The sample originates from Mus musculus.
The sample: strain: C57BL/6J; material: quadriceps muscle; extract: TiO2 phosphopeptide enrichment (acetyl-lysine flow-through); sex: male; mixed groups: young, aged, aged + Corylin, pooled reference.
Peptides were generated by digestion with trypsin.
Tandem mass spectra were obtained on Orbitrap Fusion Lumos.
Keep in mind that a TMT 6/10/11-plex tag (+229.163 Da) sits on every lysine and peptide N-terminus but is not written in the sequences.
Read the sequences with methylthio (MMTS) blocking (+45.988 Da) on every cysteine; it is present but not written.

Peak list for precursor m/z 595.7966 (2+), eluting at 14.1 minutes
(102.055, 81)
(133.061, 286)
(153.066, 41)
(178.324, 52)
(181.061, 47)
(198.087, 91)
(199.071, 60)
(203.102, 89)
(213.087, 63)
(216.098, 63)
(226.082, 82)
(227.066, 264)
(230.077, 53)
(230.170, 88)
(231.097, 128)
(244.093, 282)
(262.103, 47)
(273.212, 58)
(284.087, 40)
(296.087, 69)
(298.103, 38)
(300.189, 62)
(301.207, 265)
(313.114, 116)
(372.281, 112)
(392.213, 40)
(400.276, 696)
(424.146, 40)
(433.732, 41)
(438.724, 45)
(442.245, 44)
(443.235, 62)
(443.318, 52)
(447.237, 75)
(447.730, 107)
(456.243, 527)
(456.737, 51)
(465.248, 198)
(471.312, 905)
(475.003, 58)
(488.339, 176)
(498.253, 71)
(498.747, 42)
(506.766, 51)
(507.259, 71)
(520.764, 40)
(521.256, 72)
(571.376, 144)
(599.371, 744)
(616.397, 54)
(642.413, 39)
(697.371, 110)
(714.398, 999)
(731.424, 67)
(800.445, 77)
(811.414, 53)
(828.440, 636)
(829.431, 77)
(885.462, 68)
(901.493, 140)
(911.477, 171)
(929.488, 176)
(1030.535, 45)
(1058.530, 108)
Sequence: AVAQDNTEN
Match confidence: firm, 99%
Chemical formula: C45[13C]4H80N13[15N]O20
Monoisotopic mass: 1189.5778 Da
Precursor error: +0.7 ppm
Explained intensity: 69%
Bond coverage: 8 of 8
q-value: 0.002
Organism: Mus musculus
Stretches of unproven order: none
Annotated peaks: b5 (714.398) | b3 (471.312) | b4 (599.371) | b2 (400.276) | b6 (828.440) | y1 (133.061) | y2-H2O (244.093) | b1 (301.207) | b7 (929.488) | b7-H2O (911.477) | a4 (571.376) | a7 (901.493) | internal-TE (231.097) | a2 (372.281) | b5-NH3 (697.371) | b8 (1058.530) | internal-NT-H2O (198.087) | internal-TE-CO (203.102) | whole tag (230.170) | immonium E (102.055) | a6 (800.445) | internal-NT (216.098) | internal-TE-H2O (213.087) | a1 (273.212) | b6-NH3 (811.414) | internal-DN (230.077) | a3 (443.318) | y2 (262.103) | a8 (1030.535)